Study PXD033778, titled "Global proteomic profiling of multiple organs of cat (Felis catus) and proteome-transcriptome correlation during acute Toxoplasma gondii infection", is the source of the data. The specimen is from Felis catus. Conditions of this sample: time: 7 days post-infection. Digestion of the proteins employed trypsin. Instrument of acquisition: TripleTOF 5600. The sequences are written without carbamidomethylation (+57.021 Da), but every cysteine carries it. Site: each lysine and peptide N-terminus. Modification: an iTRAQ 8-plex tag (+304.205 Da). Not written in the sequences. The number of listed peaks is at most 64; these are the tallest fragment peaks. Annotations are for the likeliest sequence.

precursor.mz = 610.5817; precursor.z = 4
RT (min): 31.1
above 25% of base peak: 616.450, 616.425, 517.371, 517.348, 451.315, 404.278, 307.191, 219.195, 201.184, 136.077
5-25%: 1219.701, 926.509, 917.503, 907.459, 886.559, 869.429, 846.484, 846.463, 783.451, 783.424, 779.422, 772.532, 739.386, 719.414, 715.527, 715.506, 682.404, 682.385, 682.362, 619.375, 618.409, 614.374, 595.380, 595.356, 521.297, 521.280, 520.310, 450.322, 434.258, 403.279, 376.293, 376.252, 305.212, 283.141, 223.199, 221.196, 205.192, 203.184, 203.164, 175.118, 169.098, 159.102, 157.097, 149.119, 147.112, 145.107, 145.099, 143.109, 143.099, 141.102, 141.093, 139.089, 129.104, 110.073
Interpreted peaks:
| m/z | ion |
|---|---|
| 451.315 | y1 +K |
| 682.385 | y3 +AC |
| 783.424 | y4 +T |
| 404.278 | b1 +V |
| 517.371 | b2 +I |
| 616.425 | b3 +V |
| 715.506 | b4 +V |
| 772.532 | b5 +G |
| 886.559 | b6 +N |
| 376.293 | a1 |
| 283.141 | NPA internal |
| 305.212 | cleaved tag |
Ranked matches: {"VIVVGNPANTNCLTACK": 0.90}
Modified residues: only the fixed ones; Formula: C90[13C]14H179N29[15N]2O31S2; Monoisotopic mass: 2438.3235 Da; Error: -10.6 ppm; Explained intensity: 38%; Backbone bonds with an ion: 9 of 16; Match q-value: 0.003; Observed mass: 2438.298 Da; Residues the ladder does not order: P7-L13, A15-C16